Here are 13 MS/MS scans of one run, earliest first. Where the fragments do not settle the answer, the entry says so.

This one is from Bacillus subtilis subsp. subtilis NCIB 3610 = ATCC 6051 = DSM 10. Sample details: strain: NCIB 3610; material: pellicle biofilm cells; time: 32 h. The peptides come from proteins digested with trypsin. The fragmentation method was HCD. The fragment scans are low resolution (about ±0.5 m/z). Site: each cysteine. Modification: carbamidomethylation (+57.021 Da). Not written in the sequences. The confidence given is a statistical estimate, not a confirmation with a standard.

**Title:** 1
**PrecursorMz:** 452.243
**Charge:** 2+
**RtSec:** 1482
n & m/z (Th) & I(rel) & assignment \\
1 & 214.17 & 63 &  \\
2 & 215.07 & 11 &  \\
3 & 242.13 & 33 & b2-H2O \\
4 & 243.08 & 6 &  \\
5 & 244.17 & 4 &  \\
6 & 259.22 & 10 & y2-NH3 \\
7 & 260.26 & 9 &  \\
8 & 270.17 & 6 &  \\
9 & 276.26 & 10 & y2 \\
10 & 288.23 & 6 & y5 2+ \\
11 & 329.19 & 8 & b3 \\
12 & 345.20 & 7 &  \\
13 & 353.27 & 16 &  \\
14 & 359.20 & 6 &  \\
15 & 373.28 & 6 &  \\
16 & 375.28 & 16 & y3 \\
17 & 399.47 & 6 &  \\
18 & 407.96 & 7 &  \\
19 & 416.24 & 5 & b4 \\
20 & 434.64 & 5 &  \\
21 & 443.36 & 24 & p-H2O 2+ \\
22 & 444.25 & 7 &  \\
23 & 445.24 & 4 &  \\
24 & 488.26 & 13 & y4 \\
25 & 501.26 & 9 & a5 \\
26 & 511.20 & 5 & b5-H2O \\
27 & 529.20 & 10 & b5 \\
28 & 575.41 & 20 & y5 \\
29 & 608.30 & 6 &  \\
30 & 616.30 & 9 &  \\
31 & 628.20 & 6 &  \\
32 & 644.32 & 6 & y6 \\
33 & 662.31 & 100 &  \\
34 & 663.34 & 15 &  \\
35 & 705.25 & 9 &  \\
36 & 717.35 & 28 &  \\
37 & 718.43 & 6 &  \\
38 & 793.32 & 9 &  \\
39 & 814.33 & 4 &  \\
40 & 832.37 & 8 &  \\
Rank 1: QMS[-18.0106]SLVTR
Assignment confidence: 0.70
Other contenders: other, probability 0.30

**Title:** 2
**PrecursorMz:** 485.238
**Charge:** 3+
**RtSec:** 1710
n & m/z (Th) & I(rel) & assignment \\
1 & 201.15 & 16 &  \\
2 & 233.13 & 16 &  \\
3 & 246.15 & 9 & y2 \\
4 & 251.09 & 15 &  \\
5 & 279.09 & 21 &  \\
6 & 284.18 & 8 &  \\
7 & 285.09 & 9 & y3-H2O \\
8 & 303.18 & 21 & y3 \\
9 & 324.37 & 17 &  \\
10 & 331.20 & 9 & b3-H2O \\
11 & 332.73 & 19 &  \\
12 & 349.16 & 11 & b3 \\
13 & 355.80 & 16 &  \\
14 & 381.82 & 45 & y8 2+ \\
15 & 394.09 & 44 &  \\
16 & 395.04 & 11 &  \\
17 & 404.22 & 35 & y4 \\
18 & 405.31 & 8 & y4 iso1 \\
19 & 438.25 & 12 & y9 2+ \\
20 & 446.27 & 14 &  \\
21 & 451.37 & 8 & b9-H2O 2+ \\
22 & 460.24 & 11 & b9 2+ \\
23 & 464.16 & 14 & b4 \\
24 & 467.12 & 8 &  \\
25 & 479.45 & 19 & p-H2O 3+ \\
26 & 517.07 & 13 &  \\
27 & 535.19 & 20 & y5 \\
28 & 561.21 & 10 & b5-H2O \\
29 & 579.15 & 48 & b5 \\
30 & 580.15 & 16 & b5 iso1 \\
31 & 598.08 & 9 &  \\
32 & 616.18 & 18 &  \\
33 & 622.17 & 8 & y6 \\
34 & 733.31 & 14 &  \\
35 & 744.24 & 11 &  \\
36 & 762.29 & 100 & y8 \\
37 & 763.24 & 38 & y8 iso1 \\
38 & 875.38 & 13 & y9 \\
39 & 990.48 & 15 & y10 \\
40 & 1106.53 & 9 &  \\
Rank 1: GKYDDIGT[-18.0106]SMTGVK
Assignment confidence: 0.80
Other contenders: GKYDDIGTS[-18.0106]MTGVK, probability 0.10
From protein: Glycine betaine-binding protein OpuAC (opuAC, P46922)
Protein's organism: Bacillus subtilis

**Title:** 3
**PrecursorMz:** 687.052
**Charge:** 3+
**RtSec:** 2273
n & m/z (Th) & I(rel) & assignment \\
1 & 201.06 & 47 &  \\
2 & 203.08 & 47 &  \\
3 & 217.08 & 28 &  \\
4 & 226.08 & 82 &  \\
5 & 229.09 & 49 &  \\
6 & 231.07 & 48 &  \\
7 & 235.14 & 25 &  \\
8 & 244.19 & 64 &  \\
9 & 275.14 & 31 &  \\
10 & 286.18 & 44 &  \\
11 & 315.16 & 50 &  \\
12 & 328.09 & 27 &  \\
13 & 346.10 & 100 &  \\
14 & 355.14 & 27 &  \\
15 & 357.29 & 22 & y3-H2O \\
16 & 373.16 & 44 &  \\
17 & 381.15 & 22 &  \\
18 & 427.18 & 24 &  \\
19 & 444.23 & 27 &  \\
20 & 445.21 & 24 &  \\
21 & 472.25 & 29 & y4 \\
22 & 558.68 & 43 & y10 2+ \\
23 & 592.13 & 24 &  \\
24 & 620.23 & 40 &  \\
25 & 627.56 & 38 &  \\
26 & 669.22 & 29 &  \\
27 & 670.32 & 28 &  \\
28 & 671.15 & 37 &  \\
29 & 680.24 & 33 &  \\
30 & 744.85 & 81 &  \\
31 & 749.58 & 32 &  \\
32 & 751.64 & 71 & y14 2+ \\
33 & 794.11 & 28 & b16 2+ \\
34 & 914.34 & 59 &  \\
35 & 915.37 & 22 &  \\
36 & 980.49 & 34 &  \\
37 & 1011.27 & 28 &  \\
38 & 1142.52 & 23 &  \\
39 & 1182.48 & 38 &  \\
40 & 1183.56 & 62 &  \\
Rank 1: GEITGVIGSKPPHILSPEAR via the M+1 peak
Assignment confidence: 0.15
Other contenders: DVLQFITTINYIGAHVVR, probability 0.10; other, probability 0.75

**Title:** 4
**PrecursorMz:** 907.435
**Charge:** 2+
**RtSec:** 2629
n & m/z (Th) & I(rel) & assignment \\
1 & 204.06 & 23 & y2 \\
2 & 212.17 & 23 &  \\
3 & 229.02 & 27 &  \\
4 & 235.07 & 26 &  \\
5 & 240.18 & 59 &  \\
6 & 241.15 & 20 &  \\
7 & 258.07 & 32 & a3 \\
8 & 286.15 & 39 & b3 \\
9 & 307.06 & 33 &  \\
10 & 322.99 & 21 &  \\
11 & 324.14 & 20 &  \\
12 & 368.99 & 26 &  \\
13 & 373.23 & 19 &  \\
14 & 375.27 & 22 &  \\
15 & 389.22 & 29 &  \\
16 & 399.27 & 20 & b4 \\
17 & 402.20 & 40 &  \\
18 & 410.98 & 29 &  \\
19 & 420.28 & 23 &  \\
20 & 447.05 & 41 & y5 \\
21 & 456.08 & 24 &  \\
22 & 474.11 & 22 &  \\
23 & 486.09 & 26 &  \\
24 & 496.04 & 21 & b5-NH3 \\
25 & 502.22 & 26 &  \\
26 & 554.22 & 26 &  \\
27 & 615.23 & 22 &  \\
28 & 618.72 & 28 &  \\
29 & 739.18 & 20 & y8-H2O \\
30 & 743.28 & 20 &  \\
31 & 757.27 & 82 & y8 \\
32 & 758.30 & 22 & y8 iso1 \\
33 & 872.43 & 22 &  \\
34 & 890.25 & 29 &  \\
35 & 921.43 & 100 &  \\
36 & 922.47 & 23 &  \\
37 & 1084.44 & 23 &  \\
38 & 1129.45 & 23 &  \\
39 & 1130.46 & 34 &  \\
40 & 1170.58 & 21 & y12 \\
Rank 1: GLDINMGCPVPNVAGN[+0.9840]GK
Assignment confidence: 0.65
Other contenders: GLDINMGCPVPN[+0.9840]VAGNGK, probability 0.05; other, probability 0.30

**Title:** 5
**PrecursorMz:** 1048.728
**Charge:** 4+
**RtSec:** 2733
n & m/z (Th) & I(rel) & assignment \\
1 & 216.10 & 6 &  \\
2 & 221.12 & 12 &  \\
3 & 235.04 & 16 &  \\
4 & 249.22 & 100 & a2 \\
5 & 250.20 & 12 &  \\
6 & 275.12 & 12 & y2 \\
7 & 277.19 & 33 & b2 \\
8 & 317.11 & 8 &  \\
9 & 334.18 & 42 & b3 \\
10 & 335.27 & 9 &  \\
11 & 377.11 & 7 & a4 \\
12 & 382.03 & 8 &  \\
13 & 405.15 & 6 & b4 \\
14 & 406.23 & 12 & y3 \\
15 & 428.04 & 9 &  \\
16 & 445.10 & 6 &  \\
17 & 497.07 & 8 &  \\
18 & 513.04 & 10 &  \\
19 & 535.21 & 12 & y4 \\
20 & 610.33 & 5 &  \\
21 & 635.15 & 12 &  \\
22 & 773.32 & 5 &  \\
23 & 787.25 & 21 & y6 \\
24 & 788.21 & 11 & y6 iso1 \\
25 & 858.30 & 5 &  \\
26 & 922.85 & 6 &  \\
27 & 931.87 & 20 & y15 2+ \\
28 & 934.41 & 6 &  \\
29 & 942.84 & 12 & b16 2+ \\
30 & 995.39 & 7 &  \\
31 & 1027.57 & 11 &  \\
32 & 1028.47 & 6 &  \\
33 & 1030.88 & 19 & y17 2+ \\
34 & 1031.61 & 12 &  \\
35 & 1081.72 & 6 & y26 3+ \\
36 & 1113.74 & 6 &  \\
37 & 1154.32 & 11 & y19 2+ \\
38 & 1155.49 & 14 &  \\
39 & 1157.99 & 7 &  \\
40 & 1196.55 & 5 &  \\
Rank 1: LYGASNDIDYPHMMIYSCPTPFYADRPIDHDEMKK via the M+1 peak
Assignment confidence: 0.85
Other contenders: other, probability 0.15
Theoretical neutral mass: 4189.8682 Da
From protein: Broad specificity amino-acid racemase RacX (racX, P32960)
Protein's organism: Bacillus subtilis
Residues the ladder does not order: L1-Y2, S5-D9, Y10-Y16, S17-C18, P19-T20, P21-D29, H30-D31

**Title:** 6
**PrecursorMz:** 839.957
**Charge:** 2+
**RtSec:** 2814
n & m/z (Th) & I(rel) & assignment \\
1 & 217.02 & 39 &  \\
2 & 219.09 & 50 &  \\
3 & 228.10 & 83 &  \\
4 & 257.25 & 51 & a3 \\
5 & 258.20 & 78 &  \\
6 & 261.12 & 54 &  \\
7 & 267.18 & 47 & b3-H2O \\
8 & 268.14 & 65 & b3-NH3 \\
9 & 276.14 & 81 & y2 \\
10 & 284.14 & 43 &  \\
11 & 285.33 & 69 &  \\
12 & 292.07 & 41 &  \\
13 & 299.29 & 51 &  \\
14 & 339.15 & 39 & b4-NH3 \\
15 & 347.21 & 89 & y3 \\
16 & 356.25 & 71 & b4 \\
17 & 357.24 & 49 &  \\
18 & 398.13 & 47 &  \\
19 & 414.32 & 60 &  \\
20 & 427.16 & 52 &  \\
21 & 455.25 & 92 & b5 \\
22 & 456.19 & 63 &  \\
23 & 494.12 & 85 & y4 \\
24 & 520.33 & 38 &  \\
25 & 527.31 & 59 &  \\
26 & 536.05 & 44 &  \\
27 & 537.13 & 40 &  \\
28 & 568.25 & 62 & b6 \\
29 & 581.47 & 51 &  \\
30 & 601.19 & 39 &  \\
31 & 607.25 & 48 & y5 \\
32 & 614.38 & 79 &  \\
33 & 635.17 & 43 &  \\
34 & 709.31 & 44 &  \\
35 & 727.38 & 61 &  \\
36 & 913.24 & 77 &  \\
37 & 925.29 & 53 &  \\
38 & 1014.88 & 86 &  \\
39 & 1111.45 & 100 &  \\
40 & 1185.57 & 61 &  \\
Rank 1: KGVAVLSVSDDLFAEK via the M+1 peak
Assignment confidence: 0.99
Theoretical neutral mass: 1676.8985 Da
From protein: Putative thiamine pyrophosphate-containing protein YdaP (ydaP, P96591)
Protein's organism: Bacillus subtilis
Residues the ladder does not order: K1-A4, S7-D11, E15-K16

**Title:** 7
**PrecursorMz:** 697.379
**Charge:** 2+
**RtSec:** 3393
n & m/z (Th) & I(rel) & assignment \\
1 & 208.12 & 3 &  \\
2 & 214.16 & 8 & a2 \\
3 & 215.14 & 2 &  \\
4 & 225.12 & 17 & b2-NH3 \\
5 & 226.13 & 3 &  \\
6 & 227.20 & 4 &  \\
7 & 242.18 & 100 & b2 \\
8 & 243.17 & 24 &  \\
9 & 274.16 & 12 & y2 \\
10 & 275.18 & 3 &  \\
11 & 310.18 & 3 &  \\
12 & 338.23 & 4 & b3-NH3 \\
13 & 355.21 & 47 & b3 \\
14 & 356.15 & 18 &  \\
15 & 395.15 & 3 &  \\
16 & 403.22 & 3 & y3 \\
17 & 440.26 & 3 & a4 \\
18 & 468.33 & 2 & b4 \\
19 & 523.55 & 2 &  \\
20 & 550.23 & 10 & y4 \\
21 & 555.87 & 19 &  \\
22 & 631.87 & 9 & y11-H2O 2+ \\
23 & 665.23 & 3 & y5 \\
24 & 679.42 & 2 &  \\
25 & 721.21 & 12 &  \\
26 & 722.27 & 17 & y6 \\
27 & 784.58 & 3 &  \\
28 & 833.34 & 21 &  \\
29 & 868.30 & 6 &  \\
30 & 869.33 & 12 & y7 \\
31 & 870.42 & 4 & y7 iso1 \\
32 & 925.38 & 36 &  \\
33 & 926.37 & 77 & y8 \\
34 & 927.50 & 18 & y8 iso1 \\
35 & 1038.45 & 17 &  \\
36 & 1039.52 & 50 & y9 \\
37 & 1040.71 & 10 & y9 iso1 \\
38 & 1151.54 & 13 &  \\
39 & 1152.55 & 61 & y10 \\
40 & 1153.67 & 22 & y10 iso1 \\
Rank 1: IQLIGFGN[+0.9840]FEVR
Assignment confidence: 0.98
Theoretical neutral mass: 1392.7402 Da
From protein: DNA-binding protein HU 1 (hbs, P08821)
Protein's organism: Bacillus subtilis
Residues the ladder does not order: I1-Q2, V11-R12

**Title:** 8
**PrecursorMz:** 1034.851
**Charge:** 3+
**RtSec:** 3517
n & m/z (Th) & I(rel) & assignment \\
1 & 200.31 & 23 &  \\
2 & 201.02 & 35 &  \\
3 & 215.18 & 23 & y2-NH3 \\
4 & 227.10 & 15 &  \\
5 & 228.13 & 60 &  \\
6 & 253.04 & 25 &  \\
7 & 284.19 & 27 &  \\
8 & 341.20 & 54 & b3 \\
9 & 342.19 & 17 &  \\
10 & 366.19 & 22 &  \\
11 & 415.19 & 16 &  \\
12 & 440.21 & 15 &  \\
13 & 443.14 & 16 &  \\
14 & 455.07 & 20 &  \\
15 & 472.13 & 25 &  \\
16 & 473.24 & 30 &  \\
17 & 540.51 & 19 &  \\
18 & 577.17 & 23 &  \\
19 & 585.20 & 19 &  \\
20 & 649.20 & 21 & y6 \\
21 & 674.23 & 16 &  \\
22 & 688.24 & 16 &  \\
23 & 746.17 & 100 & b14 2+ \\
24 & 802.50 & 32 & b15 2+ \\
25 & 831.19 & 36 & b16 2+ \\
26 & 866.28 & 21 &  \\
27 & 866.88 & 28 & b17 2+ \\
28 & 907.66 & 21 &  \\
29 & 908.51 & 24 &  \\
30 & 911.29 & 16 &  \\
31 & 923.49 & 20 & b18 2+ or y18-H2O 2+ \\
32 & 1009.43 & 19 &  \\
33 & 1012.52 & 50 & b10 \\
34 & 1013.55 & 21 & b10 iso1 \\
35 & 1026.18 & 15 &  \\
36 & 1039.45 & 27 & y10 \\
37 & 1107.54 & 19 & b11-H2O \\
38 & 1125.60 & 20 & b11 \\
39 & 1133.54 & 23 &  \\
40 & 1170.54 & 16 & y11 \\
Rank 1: IRAATIAAEDILHDIGAISMTSSDSQAMGR via the M+1 peak
Assignment confidence: 0.90
Theoretical neutral mass: 3100.5281 Da
From protein: Urease subunit alpha (ureC, P77837)
Protein's organism: Bacillus subtilis
Residues the ladder does not order: I1-A3, A4-D10, L12-D14, I18-S19, T21-D24, S25-R30

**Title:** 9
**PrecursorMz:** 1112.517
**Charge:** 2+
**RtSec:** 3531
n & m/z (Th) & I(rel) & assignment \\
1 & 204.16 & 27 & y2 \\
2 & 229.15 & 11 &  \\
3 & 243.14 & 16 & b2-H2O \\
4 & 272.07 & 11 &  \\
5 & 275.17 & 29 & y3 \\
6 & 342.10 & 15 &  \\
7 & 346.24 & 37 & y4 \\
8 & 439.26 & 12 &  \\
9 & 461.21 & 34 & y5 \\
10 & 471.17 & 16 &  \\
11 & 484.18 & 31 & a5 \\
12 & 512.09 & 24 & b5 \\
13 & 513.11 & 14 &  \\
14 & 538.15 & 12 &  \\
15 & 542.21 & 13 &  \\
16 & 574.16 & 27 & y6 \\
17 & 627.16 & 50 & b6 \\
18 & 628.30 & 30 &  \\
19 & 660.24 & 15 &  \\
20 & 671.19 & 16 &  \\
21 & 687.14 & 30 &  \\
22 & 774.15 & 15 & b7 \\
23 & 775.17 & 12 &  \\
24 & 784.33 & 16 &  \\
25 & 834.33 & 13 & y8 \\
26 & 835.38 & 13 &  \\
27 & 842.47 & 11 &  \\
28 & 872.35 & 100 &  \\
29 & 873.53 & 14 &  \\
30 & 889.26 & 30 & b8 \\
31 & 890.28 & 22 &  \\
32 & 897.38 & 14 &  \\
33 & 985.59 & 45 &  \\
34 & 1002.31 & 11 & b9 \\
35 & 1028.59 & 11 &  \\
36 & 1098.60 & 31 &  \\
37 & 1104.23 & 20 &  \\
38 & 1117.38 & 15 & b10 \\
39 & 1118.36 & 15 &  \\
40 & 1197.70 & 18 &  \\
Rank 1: YD[-18.0106]GGHDFDLDSSVFLLDAAGK
Assignment confidence: 0.65
Other contenders: YDGGHD[-18.0106]FDLDSSVFLLDAAGK, probability 0.20; other, probability 0.15
From protein: General stress protein 16U (yceD, P80875)
Protein's organism: Bacillus subtilis

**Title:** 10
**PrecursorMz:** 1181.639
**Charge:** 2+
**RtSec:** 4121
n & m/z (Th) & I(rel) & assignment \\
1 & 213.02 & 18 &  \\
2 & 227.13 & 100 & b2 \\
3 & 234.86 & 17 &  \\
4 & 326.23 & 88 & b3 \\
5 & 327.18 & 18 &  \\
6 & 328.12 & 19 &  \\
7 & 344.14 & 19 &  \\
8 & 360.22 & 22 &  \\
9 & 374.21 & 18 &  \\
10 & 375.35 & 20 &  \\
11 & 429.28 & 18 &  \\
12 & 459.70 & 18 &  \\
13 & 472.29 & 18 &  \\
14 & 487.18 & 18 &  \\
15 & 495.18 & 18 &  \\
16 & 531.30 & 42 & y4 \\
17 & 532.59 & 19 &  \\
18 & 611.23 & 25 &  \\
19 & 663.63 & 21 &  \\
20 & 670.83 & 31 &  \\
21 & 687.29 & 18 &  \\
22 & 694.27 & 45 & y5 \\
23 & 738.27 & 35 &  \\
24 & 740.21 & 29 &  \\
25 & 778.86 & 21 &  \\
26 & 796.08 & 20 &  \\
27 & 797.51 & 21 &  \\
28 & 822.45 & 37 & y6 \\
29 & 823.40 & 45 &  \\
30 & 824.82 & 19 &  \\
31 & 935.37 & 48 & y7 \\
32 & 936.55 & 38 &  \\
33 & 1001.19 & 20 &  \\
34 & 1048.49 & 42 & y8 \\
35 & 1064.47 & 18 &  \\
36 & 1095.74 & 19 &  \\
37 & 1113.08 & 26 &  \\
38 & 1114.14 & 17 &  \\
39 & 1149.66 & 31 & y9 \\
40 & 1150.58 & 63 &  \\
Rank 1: ILVVDDEESIVTLLQYNLER via the M+1 peak
Assignment confidence: 0.90
Theoretical neutral mass: 2360.2475 Da
From protein: Alkaline phosphatase synthesis transcriptional regulatory protein PhoP (phoP, P13792)
Protein's organism: Bacillus subtilis
Residues the ladder does not order: V4-V11, N17-R20

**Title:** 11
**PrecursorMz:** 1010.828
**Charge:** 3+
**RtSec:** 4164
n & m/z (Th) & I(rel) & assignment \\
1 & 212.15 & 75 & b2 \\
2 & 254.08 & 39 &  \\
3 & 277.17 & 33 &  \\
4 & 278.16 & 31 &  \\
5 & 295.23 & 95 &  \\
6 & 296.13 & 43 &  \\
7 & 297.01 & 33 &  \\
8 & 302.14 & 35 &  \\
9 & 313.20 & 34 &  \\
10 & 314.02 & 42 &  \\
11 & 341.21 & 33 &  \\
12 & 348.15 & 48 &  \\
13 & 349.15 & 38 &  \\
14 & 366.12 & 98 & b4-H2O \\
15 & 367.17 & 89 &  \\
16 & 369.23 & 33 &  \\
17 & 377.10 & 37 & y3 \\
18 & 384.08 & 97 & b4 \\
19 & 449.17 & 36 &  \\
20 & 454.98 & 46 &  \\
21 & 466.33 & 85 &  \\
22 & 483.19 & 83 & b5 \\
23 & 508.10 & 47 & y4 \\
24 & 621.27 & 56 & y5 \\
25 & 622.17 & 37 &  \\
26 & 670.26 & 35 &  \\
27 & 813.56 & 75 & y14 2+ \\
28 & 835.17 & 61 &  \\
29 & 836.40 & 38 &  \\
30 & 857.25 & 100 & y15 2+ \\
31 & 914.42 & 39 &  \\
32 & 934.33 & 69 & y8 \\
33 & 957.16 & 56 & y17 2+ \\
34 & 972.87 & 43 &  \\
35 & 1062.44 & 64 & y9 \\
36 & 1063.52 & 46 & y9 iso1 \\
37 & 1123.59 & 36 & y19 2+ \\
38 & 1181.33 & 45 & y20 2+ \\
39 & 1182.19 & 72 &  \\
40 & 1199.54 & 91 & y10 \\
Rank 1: NPTAVWDFWSLSPESLHQVTILMSDR via the M+1 peak
Assignment confidence: 0.65
Other contenders: NPTAVWDFWSLSPESLHQ[+0.9840]VTILMSDR, probability 0.05; other, probability 0.30

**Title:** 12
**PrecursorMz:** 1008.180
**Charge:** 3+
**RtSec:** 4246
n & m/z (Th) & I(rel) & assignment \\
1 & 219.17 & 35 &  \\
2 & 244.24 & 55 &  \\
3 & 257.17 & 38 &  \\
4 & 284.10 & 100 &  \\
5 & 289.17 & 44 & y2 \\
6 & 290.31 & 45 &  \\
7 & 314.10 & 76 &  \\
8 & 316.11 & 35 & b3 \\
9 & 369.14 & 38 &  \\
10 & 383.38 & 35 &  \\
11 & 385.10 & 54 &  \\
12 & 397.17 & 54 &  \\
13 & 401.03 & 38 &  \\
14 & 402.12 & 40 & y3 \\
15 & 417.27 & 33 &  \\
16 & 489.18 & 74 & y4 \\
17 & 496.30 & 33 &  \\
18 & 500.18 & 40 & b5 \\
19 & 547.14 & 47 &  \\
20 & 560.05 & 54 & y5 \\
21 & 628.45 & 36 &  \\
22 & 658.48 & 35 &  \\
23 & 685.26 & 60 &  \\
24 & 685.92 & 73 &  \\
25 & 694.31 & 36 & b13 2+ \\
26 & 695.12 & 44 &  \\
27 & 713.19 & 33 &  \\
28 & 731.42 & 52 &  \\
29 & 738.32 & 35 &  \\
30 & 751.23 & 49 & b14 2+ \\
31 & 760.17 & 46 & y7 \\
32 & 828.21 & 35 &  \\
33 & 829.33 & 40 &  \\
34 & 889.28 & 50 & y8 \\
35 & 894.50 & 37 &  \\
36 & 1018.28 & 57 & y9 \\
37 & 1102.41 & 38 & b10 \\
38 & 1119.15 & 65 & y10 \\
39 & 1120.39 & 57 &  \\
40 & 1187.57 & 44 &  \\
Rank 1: AMILAEKETDITALMTAVTEEAEASLNR via the M+1 peak
Assignment confidence: 0.99
Theoretical neutral mass: 3020.5046 Da
From protein: Protein YloV (yloV, O34751)
Protein's organism: Bacillus subtilis
Residues the ladder does not order: A1-I3, L4-A5, E6-D10, I11-A13, M15-V18, A22-E23, N27-R28

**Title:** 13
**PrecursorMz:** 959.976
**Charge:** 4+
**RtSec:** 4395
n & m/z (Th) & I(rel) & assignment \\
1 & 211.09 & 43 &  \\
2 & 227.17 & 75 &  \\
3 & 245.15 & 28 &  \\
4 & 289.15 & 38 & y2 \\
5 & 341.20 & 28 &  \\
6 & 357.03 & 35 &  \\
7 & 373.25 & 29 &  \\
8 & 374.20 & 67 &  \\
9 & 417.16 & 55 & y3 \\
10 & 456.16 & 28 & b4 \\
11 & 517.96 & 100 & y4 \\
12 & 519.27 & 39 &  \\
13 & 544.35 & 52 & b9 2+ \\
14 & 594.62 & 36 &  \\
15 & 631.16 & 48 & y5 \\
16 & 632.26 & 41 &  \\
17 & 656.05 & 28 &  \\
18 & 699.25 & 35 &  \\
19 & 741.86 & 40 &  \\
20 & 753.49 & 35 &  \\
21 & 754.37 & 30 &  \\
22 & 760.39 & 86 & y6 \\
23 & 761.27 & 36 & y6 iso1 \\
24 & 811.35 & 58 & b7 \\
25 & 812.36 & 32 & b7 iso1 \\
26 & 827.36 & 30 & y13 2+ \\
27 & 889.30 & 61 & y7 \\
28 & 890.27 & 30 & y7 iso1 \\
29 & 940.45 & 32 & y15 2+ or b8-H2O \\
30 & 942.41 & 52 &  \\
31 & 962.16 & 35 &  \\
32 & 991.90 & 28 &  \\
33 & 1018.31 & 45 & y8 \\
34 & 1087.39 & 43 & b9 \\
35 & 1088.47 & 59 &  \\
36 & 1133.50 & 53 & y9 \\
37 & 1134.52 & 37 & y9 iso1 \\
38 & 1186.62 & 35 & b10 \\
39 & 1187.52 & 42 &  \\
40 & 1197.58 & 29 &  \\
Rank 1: EGLRELLFEVANQLENTPEFPLYDEEELTQNR via the M+1 peak
Assignment confidence: 0.85
Other contenders: other, probability 0.15
Theoretical neutral mass: 3834.8588 Da
From protein: GTPase Obg (obg, P20964)
Protein's organism: Bacillus subtilis
Residues the ladder does not order: E1-R4, E5-L7, F8-E9, A11-E19, F20-Y23, N31-R32